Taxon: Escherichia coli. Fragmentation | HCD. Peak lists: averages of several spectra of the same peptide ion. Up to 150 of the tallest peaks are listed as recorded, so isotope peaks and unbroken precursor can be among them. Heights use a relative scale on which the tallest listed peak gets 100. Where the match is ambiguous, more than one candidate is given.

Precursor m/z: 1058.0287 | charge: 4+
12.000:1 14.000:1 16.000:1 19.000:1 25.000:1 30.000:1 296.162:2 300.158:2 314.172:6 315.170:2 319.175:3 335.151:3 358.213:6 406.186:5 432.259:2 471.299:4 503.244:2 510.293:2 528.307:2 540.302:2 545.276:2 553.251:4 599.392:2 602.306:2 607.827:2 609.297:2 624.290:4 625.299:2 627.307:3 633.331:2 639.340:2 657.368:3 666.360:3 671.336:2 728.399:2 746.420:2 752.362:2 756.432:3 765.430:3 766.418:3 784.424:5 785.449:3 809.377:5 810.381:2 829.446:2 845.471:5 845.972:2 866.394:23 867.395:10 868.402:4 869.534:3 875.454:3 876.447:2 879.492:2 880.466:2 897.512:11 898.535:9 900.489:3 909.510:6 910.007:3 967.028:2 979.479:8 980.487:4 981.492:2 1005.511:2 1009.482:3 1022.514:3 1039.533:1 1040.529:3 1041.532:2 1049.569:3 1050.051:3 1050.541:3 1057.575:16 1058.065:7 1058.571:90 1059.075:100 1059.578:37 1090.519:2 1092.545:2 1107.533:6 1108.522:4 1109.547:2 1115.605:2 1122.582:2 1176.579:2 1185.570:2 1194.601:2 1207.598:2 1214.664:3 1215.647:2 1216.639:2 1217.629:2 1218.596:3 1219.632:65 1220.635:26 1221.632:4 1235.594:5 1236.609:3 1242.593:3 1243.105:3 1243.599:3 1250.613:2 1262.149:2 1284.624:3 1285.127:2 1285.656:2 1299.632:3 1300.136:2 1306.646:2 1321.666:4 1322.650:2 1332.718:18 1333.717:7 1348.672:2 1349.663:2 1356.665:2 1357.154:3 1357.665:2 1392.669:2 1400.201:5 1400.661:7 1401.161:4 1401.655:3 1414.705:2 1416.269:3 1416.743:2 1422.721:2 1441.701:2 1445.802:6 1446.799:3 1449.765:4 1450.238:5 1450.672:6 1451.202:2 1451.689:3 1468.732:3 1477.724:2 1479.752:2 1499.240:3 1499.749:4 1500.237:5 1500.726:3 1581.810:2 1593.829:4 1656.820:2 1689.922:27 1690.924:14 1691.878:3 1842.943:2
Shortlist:
1. EIAITFATAGASVVVSDINADAANHVVN(deam)EIQQLGGQAFAC(cam)R | about even
2. EIAITFATAGASVVVSDINADAAN(deam)HVVNEIQQLGGQAFAC(cam)R | about even
3. EIAITFATAGASVVVSDIN(deam)ADAANHVVNEIQQLGGQAFAC(cam)R | less likely
The doubt is over which residue is modified.
Peak identities, assuming the first:
| m/z | ion |
|---|---|
| 296.162 | b3-18 |
| 314.172 | b3 |
| 315.170 | GASV internal |
| 335.151 | y2 |
| 406.186 | y3 |
| 510.293 | b5-18 |
| 528.307 | b5 |
| 553.251 | y4 |
| 624.290 | y5 |
| 625.299 | y5+i |
| 657.368 | b6-18 |
| 728.399 | b7-18 |
| 746.420 | b7 |
| 752.362 | y6 |
| 809.377 | y7 |
| 810.381 | y7+i |
| 829.446 | b8-18 |
| 866.394 | y8 |
| 867.395 | y8+i |
| 868.402 | y8+2i |
| 900.489 | b9-18 |
| 979.479 | y9 |
| 980.487 | y9+i |
| 981.492 | y9+2i |
| 1090.519 | y10-17 |
| 1092.545 | y20^2 |
| 1107.533 | y10 |
| 1108.522 | y10+i |
| 1115.605 | b12-18 |
| 1176.579 | y22-18^2 |
| 1185.570 | y22^2 |
| 1214.664 | b13-18 |
| 1218.596 | y11-17 |
| 1235.594 | y11 |
| 1236.609 | y11+i |
| 1242.593 | y23^2 |
| 1243.105 | y23^2+i |
| 1243.599 | y23^2+2i |
| 1348.672 | y12 |
| 1349.663 | y12+i |
| 1356.665 | y25^2 |
| 1357.154 | y25^2+i |
| 1357.665 | y25^2+2i |
| 1400.201 | y26^2 |
| 1477.724 | y13 |
| 1499.240 | y28^2 |
| 1499.749 | y28^2+i |
| 1500.237 | y28^2+2i |
| 1500.726 | y28^2+3i |
| 1842.943 | b19-17 |